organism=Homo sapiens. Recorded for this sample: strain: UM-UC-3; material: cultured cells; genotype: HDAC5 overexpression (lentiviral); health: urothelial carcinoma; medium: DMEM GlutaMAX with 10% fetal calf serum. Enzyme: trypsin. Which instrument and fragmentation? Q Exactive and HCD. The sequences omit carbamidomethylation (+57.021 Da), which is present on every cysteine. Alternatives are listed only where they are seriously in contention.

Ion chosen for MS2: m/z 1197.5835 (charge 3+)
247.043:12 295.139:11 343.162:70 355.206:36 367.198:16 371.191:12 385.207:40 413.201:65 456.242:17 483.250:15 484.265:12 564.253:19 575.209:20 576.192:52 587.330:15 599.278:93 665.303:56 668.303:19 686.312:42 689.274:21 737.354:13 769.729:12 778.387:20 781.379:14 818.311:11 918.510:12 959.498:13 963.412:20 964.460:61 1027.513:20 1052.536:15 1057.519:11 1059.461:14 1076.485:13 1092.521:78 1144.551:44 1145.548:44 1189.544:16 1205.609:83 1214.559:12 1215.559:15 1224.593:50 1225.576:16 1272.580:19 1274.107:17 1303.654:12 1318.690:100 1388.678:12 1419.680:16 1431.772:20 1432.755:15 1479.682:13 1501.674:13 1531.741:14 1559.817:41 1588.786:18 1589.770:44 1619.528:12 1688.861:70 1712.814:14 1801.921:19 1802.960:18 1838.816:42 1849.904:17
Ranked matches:
#1 [Gln->pyro-Glu]-QTSLWSLSSAVPSQSSIHSFDSDLESLCNALLK | 90%
Elemental formula: C156H244N40O55S; Monoisotopic mass: 3589.7246 Da; Error: +1.1 ppm; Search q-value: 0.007; Residues whose order the peaks leave open: Q1-L4, L7-A10, P12-F20, D21-L24, S26-K33
Peak annotations: 599.278 is b5, 413.201 is b4, 1224.593 is y22²⁺, 1589.770 is y29²⁺, 686.312 is b6, 385.207 is a4, 1272.580 is b24²⁺, 668.303 is b6-H2O, 1274.107 is y23²⁺, 781.379 is b7-H2O, 918.510 is y8, 1057.519 is b20²⁺